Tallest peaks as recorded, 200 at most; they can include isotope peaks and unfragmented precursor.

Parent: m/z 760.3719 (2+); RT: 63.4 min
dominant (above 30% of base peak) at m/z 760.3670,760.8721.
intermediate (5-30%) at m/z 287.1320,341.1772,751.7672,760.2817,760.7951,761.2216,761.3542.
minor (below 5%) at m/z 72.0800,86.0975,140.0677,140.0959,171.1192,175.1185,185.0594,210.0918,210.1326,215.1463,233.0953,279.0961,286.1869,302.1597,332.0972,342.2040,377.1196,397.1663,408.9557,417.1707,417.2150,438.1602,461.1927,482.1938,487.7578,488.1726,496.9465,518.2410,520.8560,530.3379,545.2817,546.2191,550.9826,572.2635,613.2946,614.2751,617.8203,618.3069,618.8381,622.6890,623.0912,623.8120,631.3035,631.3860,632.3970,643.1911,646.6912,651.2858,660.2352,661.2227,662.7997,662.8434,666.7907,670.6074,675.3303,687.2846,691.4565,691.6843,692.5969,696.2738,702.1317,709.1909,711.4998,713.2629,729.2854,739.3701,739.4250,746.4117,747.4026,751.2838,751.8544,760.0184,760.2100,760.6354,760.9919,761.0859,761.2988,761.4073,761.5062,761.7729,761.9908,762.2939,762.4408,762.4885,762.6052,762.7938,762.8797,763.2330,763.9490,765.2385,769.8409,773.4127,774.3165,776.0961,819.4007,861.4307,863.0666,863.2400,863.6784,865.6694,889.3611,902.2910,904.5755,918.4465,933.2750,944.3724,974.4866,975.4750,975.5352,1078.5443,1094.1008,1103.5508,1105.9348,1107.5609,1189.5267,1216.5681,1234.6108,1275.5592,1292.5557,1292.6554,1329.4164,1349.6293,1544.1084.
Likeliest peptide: LGDMELDDTLNKR [very strong, 99%]
Modifications: none | Matched intensity: 46% | Bond coverage: 9 of 12 | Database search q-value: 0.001 | Precursor neutral mass: 1518.729 Da | Specificity: one end was not made by the enzyme | Order taken from the database: L1-G2, L10-K12
Fragment matches: precursor++ 760.3670, precursor++ M+1 760.8721, imm. L/I 86.0975, y7 861.4307, b4 417.1707, y10++ 617.8203, y11++ 675.3303, y2-NH3 286.1869, y8++ 487.7578, y6 746.4117, y1 175.1185, y11 1349.6293, y5 631.3860, precursor-NH3++ 751.8544, y4 530.3379, b8 889.3611, y9 1103.5508, b5 546.2191, b7 774.3165, y10 1234.6108

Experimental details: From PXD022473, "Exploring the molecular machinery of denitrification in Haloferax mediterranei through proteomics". The biological source of the sample is Haloferax mediterranei ATCC 33500. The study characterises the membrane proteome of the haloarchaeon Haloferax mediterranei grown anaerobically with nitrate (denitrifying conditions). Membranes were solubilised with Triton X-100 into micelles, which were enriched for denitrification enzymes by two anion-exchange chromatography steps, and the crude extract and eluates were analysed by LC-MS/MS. Recorded for this sample: strain: R-4 (ATCC 33500); material: membrane fraction (detergent micelles); genotype: wild type; treatment: anaerobic with 50 mM nitrate (denitrifying); time: 6 days anaerobic incubation; medium: 20% salt water with 0.5% yeast extract; extract: Triton X-100 solubilised membrane proteins; method: reversed-phase peptide LC, positive ESI QTOF, Auto MS/MS. Cleavage enzyme: trypsin. The fragments were produced by CID.